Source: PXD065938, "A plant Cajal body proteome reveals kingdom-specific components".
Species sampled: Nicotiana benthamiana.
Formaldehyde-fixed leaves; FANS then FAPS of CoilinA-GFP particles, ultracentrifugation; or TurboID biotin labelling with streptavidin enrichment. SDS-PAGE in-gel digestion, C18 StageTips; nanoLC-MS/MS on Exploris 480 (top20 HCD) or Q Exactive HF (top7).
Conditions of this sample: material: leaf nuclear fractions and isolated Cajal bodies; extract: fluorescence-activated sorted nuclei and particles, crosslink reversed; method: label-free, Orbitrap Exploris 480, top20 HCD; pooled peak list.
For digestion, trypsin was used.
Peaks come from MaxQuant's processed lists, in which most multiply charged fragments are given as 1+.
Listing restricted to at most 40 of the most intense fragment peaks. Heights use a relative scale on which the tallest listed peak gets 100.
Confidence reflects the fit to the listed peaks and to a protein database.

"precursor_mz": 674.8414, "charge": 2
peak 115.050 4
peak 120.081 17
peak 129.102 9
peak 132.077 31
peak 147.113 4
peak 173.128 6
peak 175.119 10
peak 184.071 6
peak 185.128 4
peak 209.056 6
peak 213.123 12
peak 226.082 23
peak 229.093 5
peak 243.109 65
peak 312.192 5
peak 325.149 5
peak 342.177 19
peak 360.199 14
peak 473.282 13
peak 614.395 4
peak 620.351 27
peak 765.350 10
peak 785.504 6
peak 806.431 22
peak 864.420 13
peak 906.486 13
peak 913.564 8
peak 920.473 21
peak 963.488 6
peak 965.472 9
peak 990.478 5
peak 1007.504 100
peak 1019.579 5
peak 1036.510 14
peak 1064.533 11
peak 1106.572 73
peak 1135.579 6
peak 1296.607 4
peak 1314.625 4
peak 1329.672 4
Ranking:
1) NQVSNWFINAR (confidence 0.99)
Modified residues: none
Elemental formula: C60H89N19O17
Intensity explained: 67%
Cleavages seen: 8 of 10
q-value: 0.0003
Neutral mass: 1347.668 Da
Stretches of unproven order: N1-Q2, N9-A10
Annotation: immonium F = 120.081, y1 = 175.119, b2-NH3 = 226.082, b2 = 243.109, b3-NH3 = 325.149, b3 = 342.177, y3 = 360.199, y4 = 473.282, y5 = 620.351, y6 = 806.431, y7 = 920.473, y8-NH3 = 990.478, y8 = 1007.504, y9 = 1106.572